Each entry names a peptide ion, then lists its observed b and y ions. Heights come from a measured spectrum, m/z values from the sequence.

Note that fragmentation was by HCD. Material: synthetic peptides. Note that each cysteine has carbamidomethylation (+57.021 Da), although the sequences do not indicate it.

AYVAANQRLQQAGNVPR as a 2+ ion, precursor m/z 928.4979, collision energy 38
235.108;999 (b2)
334.176;650 (b3)
272.172;649 (y2)
982.543;379 (y9)
869.459;343 (y8)
613.342;261 (y6)
175.119;252 (y1)
405.213;239 (b4)
542.305;216 (y5)
741.400;185 (y7)
874.453;165 (b8)
1485.756;150 (b14)
1115.596;142 (b10)
371.240;131 (y3)
1584.824;107 (b15)
1243.654;103 (b11)
811.448;100 (y15++)
633.855;96 (y11++)
987.537;91 (b9)
569.826;78 (y10++)
558.301;68 (b10++)
690.876;62 (y12++)
761.914;61 (y14++)
622.331;36 (b11++)
1314.691;36 (b12)
726.395;33 (y13++)
1371.713;32 (b13)
476.250;27 (b5)
718.352;25 (b7)
485.283;24 (y4)
1138.644;20 (y10)
590.293;18 (b6)

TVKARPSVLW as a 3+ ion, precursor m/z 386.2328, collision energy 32
839.510;999 (b8)
205.097;987 (y1)
370.724;462 (b7++)
740.441;414 (b7)
201.123;355 (b2)
420.259;290 (b8++)
556.357;159 (b5)
318.181;80 (y2)
476.801;64 (b9++)
278.682;59 (b5++)
528.322;58 (y9++)
327.208;53 (b6++)
653.409;47 (b6)
400.255;34 (b4)

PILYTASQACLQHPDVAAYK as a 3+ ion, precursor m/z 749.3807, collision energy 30
211.144;999 (b2)
763.398;393 (y7)
324.228;318 (b3)
147.113;217 (y1)
742.372;207 (b13++)
1018.499;181 (y18++)
880.425;179 (y16++)
310.176;155 (y2)
900.457;155 (y8)
961.957;144 (y17++)
794.383;128 (y14++)
551.319;114 (y5)
829.901;111 (y15++)
452.250;103 (y4)
381.213;98 (y3)
1301.631;98 (y11)
1372.668;83 (y12)
1028.516;61 (y9)
686.838;60 (y12++)
487.292;59 (b4)
1141.600;53 (y10)
588.339;40 (b5)
750.867;35 (y13++)
945.504;34 (b9)
1075.041;33 (y19++)
1483.736;32 (b13)
666.346;30 (y6)
450.732;30 (y8++)
659.376;27 (b6)
651.319;26 (y11++)

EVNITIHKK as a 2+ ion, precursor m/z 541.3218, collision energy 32
147.113;999 (y1)
626.398;617 (y5)
853.525;492 (y7)
229.118;406 (b2)
275.208;340 (y2)
427.266;326 (y7++)
343.161;248 (b3)
412.267;217 (y3)
525.351;209 (y4)
739.482;200 (y6)

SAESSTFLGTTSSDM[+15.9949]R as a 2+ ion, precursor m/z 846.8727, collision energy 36
870.362;999 (y8)
159.076;973 (b2)
322.154;682 (y2)
288.119;646 (b3)
983.446;495 (y9)
375.151;285 (b4)
1130.515;254 (y10)
813.341;241 (y7)
175.119;220 (y1)
712.293;210 (y6)
611.245;159 (y5)
1231.562;109 (y11)
524.213;103 (y4)
1318.594;78 (y12)
1405.626;70 (y13)
437.181;54 (y3)
563.231;49 (b6)

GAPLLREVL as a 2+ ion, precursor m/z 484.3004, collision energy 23
420.271;999 (y7++)
839.535;82 (y7)
629.398;73 (y5)
418.753;41 (b8++)
836.499;40 (b8)
132.102;39 (y1)
742.482;38 (y6)
516.314;26 (y4)
737.430;24 (b7)
226.119;21 (b3)
129.066;20 (b2)
339.203;9 (b4)
452.287;8 (b5)
231.170;8 (y2)
369.219;6 (b7++)
608.388;5 (b6)
455.790;5 (y8++)
360.213;4 (y3)

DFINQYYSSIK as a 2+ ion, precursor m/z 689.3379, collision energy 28
263.103;999 (b2)
1002.489;806 (y8)
760.388;347 (y6)
597.324;257 (y5)
888.446;232 (y7)
434.261;227 (y4)
1115.573;216 (y9)
376.187;168 (b3)
147.113;96 (y1)
347.229;95 (y3)
558.290;85 (y9++)
490.230;51 (b4)
618.288;49 (b5)
260.197;48 (y2)
501.748;46 (y8++)
781.352;26 (b6)
444.727;13 (y7++)
631.824;10 (y10++)
944.415;5 (b7)
1031.447;4 (b8)

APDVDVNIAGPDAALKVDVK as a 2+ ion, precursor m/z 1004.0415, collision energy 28
1183.668;999 (y12)
1112.631;806 (y11)
498.219;369 (b5)
1410.795;360 (y14)
246.181;356 (y2)
824.415;354 (b8)
1055.609;272 (y10)
711.331;264 (b7)
881.455;264 (b18++)
597.288;254 (b6)
895.452;230 (b9)
843.530;216 (y8)
1296.752;204 (y13)
862.483;180 (y17++)
361.208;177 (y3)
968.523;152 (y19++)
284.124;149 (b3)
460.277;137 (y4)
383.193;130 (b4)
588.372;128 (y5)
812.949;123 (y16++)
1509.864;119 (y15)
919.997;118 (y18++)
772.493;102 (y7)
1624.891;93 (y16)
701.456;67 (y6)
147.113;64 (y1)
755.435;62 (y15++)
1164.553;57 (b12)
1419.711;42 (b15)
1761.902;41 (b18)

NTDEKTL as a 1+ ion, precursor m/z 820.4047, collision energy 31
460.167;999 (b4)
689.310;969 (b6)
588.262;675 (b5)
361.245;469 (y3)
216.098;353 (b2)
490.287;305 (y4)
605.314;159 (y5)
331.125;80 (b3)

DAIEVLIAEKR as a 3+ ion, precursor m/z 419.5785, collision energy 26
479.290;999 (y8++)
535.832;970 (y9++)
503.294;590 (y4)
414.769;534 (y7++)
616.378;517 (y5)
729.462;424 (y6)
187.071;398 (b2)
365.235;327 (y6++)
828.530;211 (y7)
303.214;186 (y2)
432.257;110 (y3)
175.119;109 (y1)
308.692;107 (y5++)
300.155;68 (b3)
957.573;61 (y8)
571.351;45 (y10++)
252.150;36 (y4++)
429.198;19 (b4)
641.350;12 (b6)

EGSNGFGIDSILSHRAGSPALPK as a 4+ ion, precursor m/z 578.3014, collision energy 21
573.656;999 (y17+++)
641.686;692 (y19+++)
622.679;278 (y18+++)
617.357;174 (y12++)
516.955;158 (y15+++)
774.928;124 (y15++)
679.701;118 (y20+++)
517.299;115 (y10++)
560.815;95 (y11++)
554.649;91 (y16+++)
708.711;80 (y21+++)
727.719;47 (y22+++)
478.612;44 (y14+++)
717.415;43 (y14++)
859.981;28 (y17++)
244.166;28 (y2)
411.907;23 (y12+++)
673.899;16 (y13++)
649.258;15 (b7)
187.071;12 (b2)
689.680;12 (b21+++)
147.113;9 (y1)
449.602;8 (y13+++)

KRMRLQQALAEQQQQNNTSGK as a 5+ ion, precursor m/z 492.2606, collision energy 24
598.856;999 (b10++)
563.337;799 (b9++)
506.795;799 (b8++)
663.377;754 (b11++)
338.199;340 (b8+++)
620.300;269 (y6)
291.166;257 (y3)
392.214;250 (y4)
442.587;250 (b11+++)
506.257;234 (y5)
727.406;213 (b12++)
375.894;190 (b9+++)
399.573;138 (b10+++)
527.960;132 (b13+++)
748.358;121 (y7)
204.134;118 (y2)
471.277;115 (b7++)
570.646;87 (b14+++)
791.436;78 (b13++)
566.771;77 (y10++)
502.741;69 (y9++)
438.712;59 (y8++)
147.113;56 (y1)
666.811;54 (y12++)
876.417;53 (y8)
314.520;49 (b7+++)
631.292;48 (y11++)
613.332;44 (b15+++)
651.346;35 (b16+++)
689.361;32 (b17+++)
374.683;29 (y7++)
196.611;24 (y4++)
1004.476;22 (y9)
723.353;22 (y13++)
253.632;20 (y5++)
855.465;19 (b14++)
310.654;18 (y6++)

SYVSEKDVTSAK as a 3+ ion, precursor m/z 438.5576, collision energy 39
620.325;999 (y6)
147.113;911 (y1)
406.230;851 (y4)
305.182;584 (y3)
251.103;581 (b2)
748.420;539 (y7)
218.150;539 (y2)
505.298;431 (y5)
482.751;401 (y9++)
374.714;266 (y7++)
964.495;249 (y9)
877.463;136 (y8)
532.285;97 (y10++)
439.235;59 (y8++)
350.171;23 (b3)
809.368;15 (b7)

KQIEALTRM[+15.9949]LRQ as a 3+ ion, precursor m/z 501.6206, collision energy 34
623.850;999 (y10++)
687.880;825 (y11++)
567.308;273 (y9++)
147.076;232 (y1)
470.782;207 (b8++)
502.787;162 (y8++)
257.161;88 (b2)
570.325;47 (b5)
370.245;36 (b3)
303.178;34 (y2)
467.269;32 (y7++)
416.262;31 (y3)
563.297;29 (y4)
410.727;19 (y6++)
683.409;12 (b6)
784.456;11 (b7)
360.203;8 (y5++)